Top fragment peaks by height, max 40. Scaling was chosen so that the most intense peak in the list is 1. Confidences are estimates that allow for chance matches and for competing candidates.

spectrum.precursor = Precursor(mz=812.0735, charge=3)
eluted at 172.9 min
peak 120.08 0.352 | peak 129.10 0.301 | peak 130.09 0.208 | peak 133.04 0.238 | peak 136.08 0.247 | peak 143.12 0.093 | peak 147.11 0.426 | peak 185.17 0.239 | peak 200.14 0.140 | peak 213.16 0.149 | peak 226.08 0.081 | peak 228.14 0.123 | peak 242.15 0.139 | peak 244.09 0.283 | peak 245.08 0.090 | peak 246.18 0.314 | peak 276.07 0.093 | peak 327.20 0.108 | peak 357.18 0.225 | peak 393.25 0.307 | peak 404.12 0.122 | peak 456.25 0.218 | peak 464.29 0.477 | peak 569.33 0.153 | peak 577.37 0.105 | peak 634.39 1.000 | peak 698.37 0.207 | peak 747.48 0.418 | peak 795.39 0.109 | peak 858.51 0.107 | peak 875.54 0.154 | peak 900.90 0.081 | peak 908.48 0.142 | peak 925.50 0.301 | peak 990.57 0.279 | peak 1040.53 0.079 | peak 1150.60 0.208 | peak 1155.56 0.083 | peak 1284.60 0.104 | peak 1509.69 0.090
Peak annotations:
- 147.11: y1+
- 246.18: y2+
- 393.25: y3+
- 464.29: y4+
- 577.37: y5+
- 634.39: y6+
- 747.48: y7+
- 875.54: y8+
- 990.57: y9+
- 1150.60: y10+
- 1509.69: y13+
- 213.16: b2+
- 327.20: b3+
- 456.25: b4+
- 569.33: b5+
- 698.37: b6+
- 925.50: b8+
- 1040.53: b9+
- 1155.56: b10+
- 1284.60: b11+
- 129.10: y1-H2O+
- 130.09: y1-NH3+
- 858.51: y8-NH3+
- 795.39: b7-NH3+
- 908.48: b8-NH3+
- 185.17: a2+
- 200.14: internal LN-CO
- 226.08: internal NE-H2O
- 228.14: internal LN
- 242.15: internal QL
- 244.09: internal NE
- 245.08: internal DE
- 276.07: internal C[+57.0215]D
- 357.18: internal LNE
- 404.12: internal C[+57.0215]DQ
- 120.08: imm F
- 133.04: imm C(cam)
Top hit: VLNELENIDDEC[+57.0215]DQLGIAFVK, 0.99
Modifications: carbamidomethylation on C12
Elemental formula: C105H168N26O38S
Explained intensity: 95%
Bonds covered: 18 of 20
Measured neutral mass: 2433.199 Da

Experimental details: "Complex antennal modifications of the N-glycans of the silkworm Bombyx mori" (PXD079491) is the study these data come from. Species of origin: Bombyx mori. Recorded for this sample: extract: HILIC glycopeptide enrichment, trypsin in-solution digest. The peptides result from digestion with trypsin. Instrument = Q Exactive HF; fragmentation = HCD.